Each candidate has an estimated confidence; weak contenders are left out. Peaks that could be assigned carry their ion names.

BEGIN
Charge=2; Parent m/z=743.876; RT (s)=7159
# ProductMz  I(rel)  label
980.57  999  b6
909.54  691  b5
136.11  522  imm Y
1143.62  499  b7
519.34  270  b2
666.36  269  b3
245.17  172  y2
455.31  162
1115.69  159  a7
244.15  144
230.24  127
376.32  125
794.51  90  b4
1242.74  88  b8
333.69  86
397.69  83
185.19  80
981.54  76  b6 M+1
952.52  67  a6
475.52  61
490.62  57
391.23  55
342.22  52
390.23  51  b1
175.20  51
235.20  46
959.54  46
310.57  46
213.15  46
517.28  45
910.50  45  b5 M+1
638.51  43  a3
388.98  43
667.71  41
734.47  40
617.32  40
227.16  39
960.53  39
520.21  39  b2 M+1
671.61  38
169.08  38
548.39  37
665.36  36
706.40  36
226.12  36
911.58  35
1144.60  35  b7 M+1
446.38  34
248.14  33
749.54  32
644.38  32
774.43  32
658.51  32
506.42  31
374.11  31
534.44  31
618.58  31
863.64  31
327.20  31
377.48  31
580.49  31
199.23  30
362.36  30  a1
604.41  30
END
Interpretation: (+229.16)-C(+57.02)EFQDAYVLL
P(correct): 0.99
Lower-ranked matches: none found
Elemental formula: C65[13C]4H104N13[15N]O20S
Calculated mass: 1485.7377 Da
Share of listed intensity explained: 64%
Residues the ladder does not order: none

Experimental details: Derived from Homo sapiens. Protein digestion was performed with trypsin. Recorded with HCD fragmentation (instrument: Orbitrap Fusion). The fragment scans are low resolution (about ±0.5 m/z).